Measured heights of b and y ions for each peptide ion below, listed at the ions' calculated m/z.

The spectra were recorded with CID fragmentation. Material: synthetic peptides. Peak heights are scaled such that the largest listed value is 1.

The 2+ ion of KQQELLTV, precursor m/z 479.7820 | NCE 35
219.134,0.48 <y2>
257.161,0.02 <b2>
314.177,0.03 <b5(2+)>
332.218,0.15 <y3>
370.719,0.05 <b6(2+)>
385.219,0.04 <b3>
421.243,0.90 <b7(2+)>
445.302,0.05 <y4>
514.262,0.08 <b4>
574.345,0.04 <y5>
627.346,0.29 <b5>
702.403,0.03 <y6>
740.430,1.00 <b6>
830.462,0.01 <y7>
841.478,0.37 <b7>

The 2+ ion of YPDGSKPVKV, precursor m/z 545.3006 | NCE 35
246.181,0.07 <y2>
261.123,0.07 <b2>
329.218,0.01 <y6(2+)>
345.250,0.02 <y3>
357.729,0.07 <y7(2+)>
373.179,0.01 <b7(2+)>
376.150,0.12 <b3>
415.243,0.14 <y8(2+)>
422.714,0.01 <b8(2+)>
433.172,0.03 <b4>
442.302,0.11 <y4>
463.769,0.80 <y9(2+)>
486.761,1.00 <b9(2+)>
520.204,0.02 <b5>
570.397,0.03 <y5>
648.299,0.09 <b6>
657.429,0.02 <y6>
714.451,0.17 <y7>
745.352,0.01 <b7>
829.478,0.22 <y8>
844.420,0.19 <b8>
926.531,0.06 <y9>
972.515,0.03 <b9>

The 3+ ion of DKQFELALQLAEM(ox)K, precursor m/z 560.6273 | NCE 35
186.598,0.01 <b3(2+)>
212.099,0.01 <y3(2+)>
244.129,0.04 <b2>
247.618,0.01 <y4(2+)>
260.132,0.03 <b4(2+)>
294.148,0.09 <y2>
304.160,0.06 <y5(2+)>
324.653,0.01 <b5(2+)>
368.189,0.12 <y6(2+)>
372.188,0.04 <b3>
381.195,0.06 <b6(2+)>
416.714,0.25 <b7(2+)>
423.191,0.48 <y3>
424.731,0.21 <y7(2+)>
460.250,0.10 <y8(2+)>
473.256,0.44 <b8(2+)>
494.228,1.00 <y4>
516.792,0.10 <y9(2+)>
519.256,0.07 <b4>
537.285,0.73 <b9(2+)>
581.313,0.04 <y10(2+)>
593.827,0.74 <b10(2+)>
607.312,0.75 <y5>
629.346,0.46 <b11(2+)>
648.299,0.16 <b5>
654.847,0.04 <y11(2+)>
693.867,0.15 <b12(2+)>
735.371,0.50 <y6>
761.383,0.19 <b6>
767.385,0.31 <b13(2+)>
832.420,0.40 <b7>
848.455,0.14 <y7>
919.492,0.06 <y8>
945.504,0.13 <b8>
1032.576,0.01 <y9>
1073.563,0.12 <b9>
1186.647,0.01 <b10>
1257.684,0.01 <b11>
1308.687,0.01 <y11>
1386.726,0.01 <b12>

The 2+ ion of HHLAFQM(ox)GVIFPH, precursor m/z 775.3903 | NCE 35
253.130,0.23 <y2>
275.125,0.13 <b2>
335.190,0.01 <y6(2+)>
388.209,0.05 <b3>
400.198,0.17 <y3>
441.208,0.01 <b7(2+)>
459.246,0.04 <b4>
469.719,0.02 <b8(2+)>
513.282,0.08 <y4>
519.253,0.05 <b9(2+)>
546.271,0.03 <y9(2+)>
575.795,0.08 <b10(2+)>
606.315,0.08 <b5>
612.350,0.02 <y5>
638.331,0.01 <y11(2+)>
649.329,0.11 <b11(2+)>
669.372,0.06 <y6>
697.856,0.12 <b12(2+)>
706.861,0.48 <y12(2+)>
734.373,0.13 <b6>
816.407,0.05 <y7>
881.409,0.05 <b7>
938.430,0.03 <b8>
944.466,0.04 <y8>
1037.499,0.22 <b9>
1091.534,0.10 <y9>
1150.583,0.59 <b10>
1162.571,0.21 <y10>
1275.655,0.54 <y11>
1297.651,1.00 <b11>
1394.704,0.01 <b12>
1412.714,0.02 <y12>